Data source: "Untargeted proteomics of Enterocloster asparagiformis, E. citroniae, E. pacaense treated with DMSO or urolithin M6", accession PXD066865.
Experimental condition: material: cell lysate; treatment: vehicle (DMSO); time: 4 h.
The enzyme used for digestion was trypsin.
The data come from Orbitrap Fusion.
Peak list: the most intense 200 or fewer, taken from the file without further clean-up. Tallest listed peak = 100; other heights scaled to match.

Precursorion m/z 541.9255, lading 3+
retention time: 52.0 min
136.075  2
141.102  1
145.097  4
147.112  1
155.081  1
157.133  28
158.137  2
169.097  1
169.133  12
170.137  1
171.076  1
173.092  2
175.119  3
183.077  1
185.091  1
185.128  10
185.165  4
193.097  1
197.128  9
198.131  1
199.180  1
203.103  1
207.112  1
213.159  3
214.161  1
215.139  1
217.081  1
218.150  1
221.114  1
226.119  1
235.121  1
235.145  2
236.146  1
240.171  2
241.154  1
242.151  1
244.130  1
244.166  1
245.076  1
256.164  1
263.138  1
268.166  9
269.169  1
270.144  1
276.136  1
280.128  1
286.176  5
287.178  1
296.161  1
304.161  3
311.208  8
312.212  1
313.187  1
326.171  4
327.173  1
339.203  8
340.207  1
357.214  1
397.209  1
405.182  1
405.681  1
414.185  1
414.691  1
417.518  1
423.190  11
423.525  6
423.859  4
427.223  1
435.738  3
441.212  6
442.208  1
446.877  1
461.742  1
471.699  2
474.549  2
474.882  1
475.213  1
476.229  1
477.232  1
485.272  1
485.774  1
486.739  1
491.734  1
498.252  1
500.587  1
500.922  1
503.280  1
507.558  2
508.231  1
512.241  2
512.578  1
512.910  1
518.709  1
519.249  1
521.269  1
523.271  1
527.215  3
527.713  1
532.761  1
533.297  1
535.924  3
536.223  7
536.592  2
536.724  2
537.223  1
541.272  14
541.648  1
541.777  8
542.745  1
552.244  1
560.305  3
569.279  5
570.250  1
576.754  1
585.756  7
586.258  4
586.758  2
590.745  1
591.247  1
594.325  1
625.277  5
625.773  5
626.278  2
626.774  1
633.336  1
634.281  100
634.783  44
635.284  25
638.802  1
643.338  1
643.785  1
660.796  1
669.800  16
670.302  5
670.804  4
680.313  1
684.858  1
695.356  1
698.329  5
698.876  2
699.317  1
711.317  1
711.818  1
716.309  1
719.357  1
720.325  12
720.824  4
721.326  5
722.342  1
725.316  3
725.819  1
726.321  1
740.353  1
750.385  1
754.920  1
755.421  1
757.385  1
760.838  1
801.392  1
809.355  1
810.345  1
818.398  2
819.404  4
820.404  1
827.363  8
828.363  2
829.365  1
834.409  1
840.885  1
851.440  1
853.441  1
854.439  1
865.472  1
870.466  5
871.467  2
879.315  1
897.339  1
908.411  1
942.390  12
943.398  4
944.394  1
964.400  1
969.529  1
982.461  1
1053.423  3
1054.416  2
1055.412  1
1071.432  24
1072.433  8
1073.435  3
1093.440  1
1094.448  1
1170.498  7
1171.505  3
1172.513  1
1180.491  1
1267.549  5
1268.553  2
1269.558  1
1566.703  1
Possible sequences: {"ALTAPVEDEEQHER": 0.99}
Error: +0.6 ppm
Matched intensity: 73%
Backbone bonds with an ion: 11 of 13
From protein: S1 RNA binding domain protein (CLOSTASPAR_06517, C0DB62)
Taxon: [Clostridium] asparagiforme
Explained peaks: 175.119 -> y1 +R; 304.161 -> y2 +E; 221.114 -> y3^2 +H; 569.279 -> y4 +Q; 827.363 -> y6 +EE; 414.185 -> y6^2; 942.390 -> y7 +D; 471.699 -> y7^2; 1071.432 -> y8 +E; 536.223 -> y8^2; 1170.498 -> y9 +V; 585.756 -> y9^2; 1267.549 -> y10 +P; 634.281 -> y10^2; 669.800 -> y11^2 +A; 720.325 -> y12^2 +T; 185.128 -> b2 +AL; 286.176 -> b3 +T; 357.214 -> b4 +A; 276.136 -> y4-18^2; 680.313 -> y5-18; 809.355 -> y6-18; 810.345 -> y6-17; 405.182 -> y6-18^2; 1053.423 -> y8-18; 527.215 -> y8-18^2; 576.754 -> y9-18^2; 625.277 -> y10-18^2; 711.317 -> y12-18^2; 268.166 -> b3-18; 339.203 -> b4-18; 157.133 -> a2; 535.924 -> parent-18^3; 141.102 -> int(AP-28); 145.097 -> int(TA-28); 155.081 -> int(TA-18); 169.097 -> int(AP); 169.133 -> int(PV-28); 173.092 -> int(TA); 197.128 -> int(PV); 215.139 -> int(LT); 217.081 -> int(ED-28); 245.076 -> int(ED); 270.144 -> int(TAP); 326.171 -> int(PVE); 397.209 -> int(APVE); 158.137 -> a2+i; 170.137 -> int(PV-28)+i; 198.131 -> int(PV)+i; 269.169 -> b3-18+i; 287.178 -> b3+i; 327.173 -> int(PVE)+i; 340.207 -> b4-18+i; 405.681 -> y6-18^2+i; 414.691 -> y6^2+i; 527.713 -> y8-18^2+i; 536.724 -> y8^2+i; 537.223 -> y8^2+2i; 586.258 -> y9^2+i; 586.758 -> y9^2+2i; 625.773 -> y10-18^2+i; 626.278 -> y10-18^2+2i; 626.774 -> y10-18^2+3i; 634.783 -> y10^2+i; 635.284 -> y10^2+2i; 670.302 -> y11^2+i; 670.804 -> y11^2+2i; 711.818 -> y12-18^2+i; 720.824 -> y12^2+i; 721.326 -> y12^2+2i; 828.363 -> y6+i; 829.365 -> y6+2i; 943.398 -> y7+i; 944.394 -> y7+2i; 1072.433 -> y8+i; 1073.435 -> y8+2i; 1171.505 -> y9+i; 1172.513 -> y9+2i; 1268.553 -> y10+i; 1269.558 -> y10+2i